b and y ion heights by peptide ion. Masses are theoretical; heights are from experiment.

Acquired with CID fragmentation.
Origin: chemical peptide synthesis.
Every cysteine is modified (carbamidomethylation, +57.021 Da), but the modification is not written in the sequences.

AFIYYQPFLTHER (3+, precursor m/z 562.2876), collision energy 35
175.119 1 y1
219.113 8 b2
304.162 1 y2
328.180 1 y5++
332.197 6 b3
441.220 1 y3
450.240 1 y7++
495.260 2 b4
514.270 2 y8++
542.268 1 y4
595.801 19 y9++
655.352 1 y5
658.324 1 b5
677.333 62 y10++
733.875 100 y11++
786.382 1 b6
802.421 1 y6
807.409 1 y12++
883.435 1 b7
899.473 1 y7
1027.532 1 y8
1030.503 1 b8

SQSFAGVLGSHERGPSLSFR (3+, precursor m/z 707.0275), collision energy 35
216.098 3 b2
303.130 2 b3
322.187 1 y2
409.219 1 y3
450.198 1 b4
460.259 1 y8++
521.235 2 b5
522.303 1 y4
524.780 1 y9++
536.265 1 b11++
578.257 1 b6
593.310 3 y10++
600.786 1 b12++
609.336 1 y5
636.826 6 y11++
665.337 25 y12++
677.325 2 b7
721.879 22 y13++
763.410 3 y7
771.413 7 y14++
790.409 2 b8
799.924 44 y15++
835.442 40 y16++
847.431 1 b9
908.976 34 y17++
919.511 1 y8
934.463 1 b10
952.492 100 y18++
972.982 1 b19++
1016.522 1 y19++
1048.553 1 y9
1071.522 1 b11
1185.612 1 y10
1200.564 1 b12
1329.666 1 y12

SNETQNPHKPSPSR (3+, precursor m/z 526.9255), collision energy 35
175.119 1 y1
180.106 1 y3++
202.082 12 b2
223.622 1 y4++
262.151 1 y2
272.148 3 y5++
331.125 6 b3
336.195 6 y6++
359.204 2 y3
404.725 6 y7++
432.173 3 b4
446.236 2 y4
453.251 15 y8++
510.273 21 y9++
518.744 7 b9++
543.289 39 y5
560.231 2 b5
567.270 1 b10++
574.302 16 y10++
610.786 1 b11++
624.826 48 y11++
659.313 2 b12++
671.383 5 y6
674.274 2 b6
689.347 100 y12++
702.829 1 b13++
746.369 2 y13++
771.327 1 b7
808.442 1 y7
905.495 1 y8
908.386 1 b8
1019.538 1 y9
1036.481 1 b9
1133.533 1 b10
1317.618 1 b12

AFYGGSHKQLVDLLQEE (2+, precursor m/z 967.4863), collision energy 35
277.103 1 y2
382.176 1 b3
405.162 16 y3
424.706 1 b8++
439.198 1 b4
488.735 1 b9++
496.219 1 b5
518.246 13 y4
583.251 2 b6
594.812 2 b11++
607.835 1 y10++
631.330 17 y5
652.325 9 b12++
676.364 3 y11++
708.867 26 b13++
719.880 2 y12++
720.310 15 b7
746.357 15 y6
748.391 14 y13++
765.409 35 b14++
776.902 7 y14++
829.438 80 b15++
845.425 8 y7
848.405 17 b8
858.434 16 y15++
893.960 100 b16++
931.968 5 y16++
958.509 52 y8
976.464 9 b9
1086.568 9 y9
1089.548 29 b10
1188.616 92 b11
1214.663 10 y10
1303.643 59 b12
1351.722 7 y11
1416.727 39 b13
1438.754 2 y12
1495.775 2 y13
1529.811 59 b14
1552.797 2 y14
1657.870 3 b15
1715.860 1 y15

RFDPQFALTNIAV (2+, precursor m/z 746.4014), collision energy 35
302.207 1 y3
304.177 1 b2
396.195 1 b6++
416.250 1 y4
419.204 4 b3
431.714 1 b7++
488.256 3 b8++
516.257 1 b4
517.298 4 y5
538.780 2 b9++
595.801 10 b10++
630.382 6 y6
644.315 5 b5
652.343 100 b11++
687.862 83 b12++
701.419 3 y7
791.383 6 b6
848.488 2 y8
862.421 10 b7
975.505 14 b8
976.546 5 y9
1073.599 3 y10
1076.552 5 b9
1188.626 1 y11
1190.595 6 b10
1303.679 3 b11
1374.716 1 b12

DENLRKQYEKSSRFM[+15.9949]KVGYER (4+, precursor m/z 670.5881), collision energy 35
234.116 1 y3++
245.077 3 b2
251.141 1 y6+++
252.805 1 b6+++
295.491 1 b7+++
300.153 1 y7+++
304.162 1 y2
312.161 1 y5++
349.176 1 y8+++
359.120 2 b3
376.208 2 y6++
378.704 1 b6++
401.210 1 y9+++
430.220 1 y10+++
442.733 6 b7++
459.231 2 y11+++
464.569 1 b11+++
467.225 1 y3
472.204 2 b4
493.579 1 b12+++
501.929 4 y12+++
523.260 3 y8++
524.246 15 y4
524.265 15 b8++
544.944 3 y13+++
545.613 3 b13+++
588.786 18 b9++
599.298 14 y14+++
601.311 5 y9++
623.315 9 y5
628.305 9 b5
641.984 100 y15+++
643.648 8 b15+++
644.827 14 y10++
684.683 2 y16+++
686.346 5 b16+++
688.343 26 y11++
696.349 3 b11++
719.369 4 b17+++
736.716 13 y17+++
738.376 2 b18+++
751.410 5 y6
752.390 36 y12++
756.400 15 b6
774.411 11 y18+++
792.730 5 b19+++
816.912 12 y13++
817.916 10 b13++
855.439 3 y20+++
884.458 7 b7
891.450 8 b14++
898.443 35 y14++
898.445 35 y7
962.473 3 y15++
964.968 1 b15++
1026.520 1 y16++
1029.015 2 b16++
1045.514 1 y8
1047.522 1 b8
1078.549 1 b17++
1104.571 1 y17++
1176.564 3 b9
1188.592 1 b19++
1201.615 1 y9
1218.134 1 y19++
1282.656 1 y20++
1304.659 1 b10
1391.691 1 b11

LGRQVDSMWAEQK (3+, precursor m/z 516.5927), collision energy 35
147.113 1 y1
164.111 1 b3++
171.113 2 b2
228.140 2 b4++
238.129 1 y4++
275.171 8 y2
277.674 4 b5++
327.214 3 b3
331.169 24 y5++
335.188 20 b6++
378.704 8 b7++
396.689 7 y6++
404.214 12 y3
440.205 8 y7++
444.224 31 b8++
455.272 3 b4
475.251 62 y4
497.719 51 y8++
537.263 18 b9++
547.253 3 y9++
554.341 6 b5
572.782 14 b10++
611.282 1 y10++
637.303 8 b11++
661.330 100 y5
669.368 18 b6
689.333 2 y11++
701.333 16 b12++
756.400 12 b7
792.371 8 y6
879.403 9 y7
887.440 20 b8
994.430 3 y8
1073.520 1 b9
1093.498 1 y9
1144.557 1 b10

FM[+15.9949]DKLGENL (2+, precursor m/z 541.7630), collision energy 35
246.145 15 y2
295.111 29 b2
326.162 1 b5++
337.198 2 y6++
354.673 1 b6++
375.187 2 y3
394.711 2 y7++
410.138 25 b3
419.194 8 b7++
432.209 8 y4
468.229 28 y8++
476.216 64 b8++
538.233 1 b4
545.293 1 y5
651.317 16 b5
673.388 11 y6
708.339 7 b6
788.415 100 y7
837.381 39 b7
935.450 11 y8
951.424 7 b8

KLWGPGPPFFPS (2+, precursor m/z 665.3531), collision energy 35
203.103 21 y2
242.186 2 b2
350.171 15 y3
417.237 1 b8++
428.266 9 b3
485.287 9 b4
497.239 1 y4
564.305 16 b10++
582.340 2 b5
594.292 2 y5
612.832 25 b11++
639.361 4 b6
691.345 4 y6
736.414 1 b7
748.366 1 y7
833.467 1 b8
845.419 10 y8
902.441 19 y9
980.535 30 b9
1088.520 9 y10
1127.604 100 b10
1201.604 1 y11
1224.656 1 b11

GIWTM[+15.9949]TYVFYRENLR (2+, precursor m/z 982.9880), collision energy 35
288.203 1 y2
357.192 2 b3
402.246 15 y3
458.240 10 b4
499.264 2 y7++
531.289 16 y4
605.275 2 b5
630.330 10 y9++
680.854 23 y10++
687.390 8 y5
706.323 6 b6
754.372 14 y11++
782.369 7 b12++
804.896 19 y12++
839.390 20 b13++
850.453 24 y6
869.386 22 b7
895.932 26 b14++
954.477 100 y14++
968.455 27 b8
997.521 11 y7
1096.590 14 y8
1115.523 11 b9
1259.653 6 y9
1278.586 8 b10
1360.701 14 y10
1434.688 13 b11
1507.736 2 y11
1563.730 24 b12
1608.784 1 y12
1677.773 9 b13
1790.857 26 b14

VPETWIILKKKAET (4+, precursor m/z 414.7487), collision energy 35
120.066 1 y1
192.783 1 y5+++
197.128 1 b2
249.108 1 y2
273.176 1 y7+++
288.671 1 y5++
310.871 3 y8+++
320.145 1 y3
326.171 1 b3
348.566 6 y9+++
352.719 1 y6++
403.585 2 b10+++
409.261 1 y7++
410.592 1 y10+++
427.219 2 b4
444.275 1 y11+++
446.283 1 b11+++
448.240 1 y4
465.803 35 y8++
487.289 2 y12+++
512.976 1 b13+++
519.640 100 y13+++
522.345 21 y9++
576.335 1 y5
604.874 1 b10++
613.298 6 b5
615.384 2 y10++
665.908 1 y11++
704.430 1 y6
704.440 1 b12++
726.382 1 b6
730.430 1 y12++
817.514 1 y7
839.466 1 b7
952.550 1 b8
1080.645 1 b9

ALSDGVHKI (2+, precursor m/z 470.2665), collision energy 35
132.102 1 y1
185.128 30 b2
260.197 16 y2
272.160 7 b3
277.176 2 y5++
334.690 1 y6++
340.672 1 b7++
378.206 60 y7++
387.187 13 b4
397.256 17 y3
404.719 18 b8++
434.748 21 y8++
444.209 3 b5
496.324 4 y4
543.277 4 b6
553.346 25 y5
668.373 15 y6
680.336 21 b7
755.405 100 y7
808.431 9 b8
868.489 1 y8

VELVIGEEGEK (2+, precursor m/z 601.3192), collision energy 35
229.118 26 b2
276.155 1 y2
296.135 1 y5++
333.177 5 y3
342.202 36 b3
381.187 1 y7++
430.722 1 y8++
441.271 43 b4
462.219 7 y4
487.264 12 y9++
551.785 3 y10++
554.355 54 b5
591.262 9 y5
611.376 3 b6
648.284 100 y6
740.419 5 b7
761.368 97 y7
860.436 35 y8
869.461 4 b8
926.483 1 b9
973.520 58 y9
1055.526 6 b10
1102.563 1 y10

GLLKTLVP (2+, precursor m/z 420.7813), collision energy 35
171.113 2 b2
215.139 3 y2
257.173 1 b5++
279.186 1 y5++
284.197 1 b3
328.223 1 y3
335.729 2 y6++
363.250 7 b7++
392.271 17 y7++
412.292 9 b4
429.271 1 y4
513.340 1 b5
557.366 2 y5
626.424 5 b6
670.450 4 y6
725.492 100 b7
783.534 1 y7